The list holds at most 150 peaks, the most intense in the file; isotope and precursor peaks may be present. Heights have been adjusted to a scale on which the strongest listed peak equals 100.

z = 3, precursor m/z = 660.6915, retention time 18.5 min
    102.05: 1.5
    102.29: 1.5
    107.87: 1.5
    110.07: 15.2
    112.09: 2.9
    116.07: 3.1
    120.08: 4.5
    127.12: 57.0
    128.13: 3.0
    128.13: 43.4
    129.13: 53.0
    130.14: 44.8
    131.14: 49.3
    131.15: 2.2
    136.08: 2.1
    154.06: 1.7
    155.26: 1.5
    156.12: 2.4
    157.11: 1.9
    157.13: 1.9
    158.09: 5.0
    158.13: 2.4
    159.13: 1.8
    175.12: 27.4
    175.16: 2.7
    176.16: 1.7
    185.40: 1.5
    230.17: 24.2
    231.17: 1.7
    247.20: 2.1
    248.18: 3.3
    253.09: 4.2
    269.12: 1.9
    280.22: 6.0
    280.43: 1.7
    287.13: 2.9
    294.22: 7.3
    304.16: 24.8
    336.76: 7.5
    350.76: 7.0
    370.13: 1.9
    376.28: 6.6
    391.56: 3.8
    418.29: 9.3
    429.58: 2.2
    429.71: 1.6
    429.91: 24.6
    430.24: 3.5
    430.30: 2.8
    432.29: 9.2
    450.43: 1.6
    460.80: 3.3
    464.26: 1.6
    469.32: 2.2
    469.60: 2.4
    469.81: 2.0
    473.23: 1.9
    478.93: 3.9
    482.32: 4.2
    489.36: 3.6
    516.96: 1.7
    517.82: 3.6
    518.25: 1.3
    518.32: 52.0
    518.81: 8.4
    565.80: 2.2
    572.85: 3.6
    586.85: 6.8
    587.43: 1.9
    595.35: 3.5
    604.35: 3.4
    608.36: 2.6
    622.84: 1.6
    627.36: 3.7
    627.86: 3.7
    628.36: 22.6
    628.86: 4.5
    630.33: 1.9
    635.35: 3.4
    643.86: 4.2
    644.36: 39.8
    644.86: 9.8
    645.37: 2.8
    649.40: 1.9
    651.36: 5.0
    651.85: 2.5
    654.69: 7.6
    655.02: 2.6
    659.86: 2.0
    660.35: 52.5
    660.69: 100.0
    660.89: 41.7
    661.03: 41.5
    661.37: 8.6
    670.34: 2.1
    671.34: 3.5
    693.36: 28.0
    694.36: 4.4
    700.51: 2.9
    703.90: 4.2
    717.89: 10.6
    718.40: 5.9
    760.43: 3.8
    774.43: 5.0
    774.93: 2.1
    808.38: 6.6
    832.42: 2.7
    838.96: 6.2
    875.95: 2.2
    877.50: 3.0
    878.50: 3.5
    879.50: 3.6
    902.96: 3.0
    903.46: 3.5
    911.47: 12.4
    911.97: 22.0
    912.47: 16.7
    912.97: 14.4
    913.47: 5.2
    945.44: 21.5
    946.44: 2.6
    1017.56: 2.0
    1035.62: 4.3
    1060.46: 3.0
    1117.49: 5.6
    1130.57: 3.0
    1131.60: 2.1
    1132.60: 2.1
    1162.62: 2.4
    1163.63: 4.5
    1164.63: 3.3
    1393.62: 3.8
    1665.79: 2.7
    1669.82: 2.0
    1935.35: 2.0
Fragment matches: [(175.12, "y1"), (304.16, "y2"), (693.36, "y5"), (808.38, "y6"), (945.44, "y7"), (473.23, "y7^2+"), (1060.46, "y8"), (1117.49, "y9"), (587.43, "b1"), (294.22, "b1^2+"), (700.51, "b2"), (350.76, "b2^2+"), (432.29, "b3^2+"), (460.80, "b4^2+"), (1035.62, "b5"), (518.32, "b5^2+"), (586.85, "b6^2+"), (644.36, "b7^2+"), (717.89, "b8^2+"), (774.43, "b9^2+"), (838.96, "b10^2+"), (157.11, "y1-H2O"), (158.09, "y1-NH3"), (287.13, "y2-NH3"), (635.35, "b7-H2O^2+"), (654.69, "precursor-H2O^3+"), (660.69, "precursor^3+"), (253.09, "int. DH"), (102.05, "immonium E"), (110.07, "immonium H"), (112.09, "immonium R-NH3"), (120.08, "immonium F"), (136.08, "immonium Y"), (230.17, "cleaved tag"), (127.12, "reporter ion"), (128.13, "reporter ion"), (128.13, "reporter ion"), (129.13, "reporter ion"), (130.14, "reporter ion"), (131.14, "reporter ion"), (131.15, "reporter ion"), (231.17, "cleaved tag isotope"), (518.81, "b5^2+ isotope"), (644.86, "b7^2+ isotope"), (645.37, "b7^2+ 2nd isotope"), (655.02, "precursor-H2O^3+ isotope"), (661.03, "precursor^3+ isotope"), (661.37, "precursor^3+ 2nd isotope"), (694.36, "y5 isotope"), (718.40, "b8^2+ isotope"), (774.93, "b9^2+ isotope"), (946.44, "y7 isotope")]
Shortlist:
1) [+229.1629]-K[+229.1629]LYGDHDFLEER (99%)
Modified residues: a TMT 6/10/11-plex tag on the N-terminus and a TMT 6/10/11-plex tag on K1
Formula: C84[13C]8H140N20[15N]2O26
Calculated monoisotopic mass: 1979.0518 Da
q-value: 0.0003
From protein: CTP synthase (CTPS1, A0A8V0YQ26)
Protein positions: 494-505
Organism: Gallus gallus

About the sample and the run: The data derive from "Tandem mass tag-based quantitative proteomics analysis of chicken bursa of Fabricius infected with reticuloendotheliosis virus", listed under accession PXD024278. Source species: Gallus gallus. Recorded for this sample: strain: specific-pathogen-free chicken; material: bursa of Fabricius; fraction: 8. The digestion used trypsin. Instrument = Q Exactive Plus; fragmentation = HCD.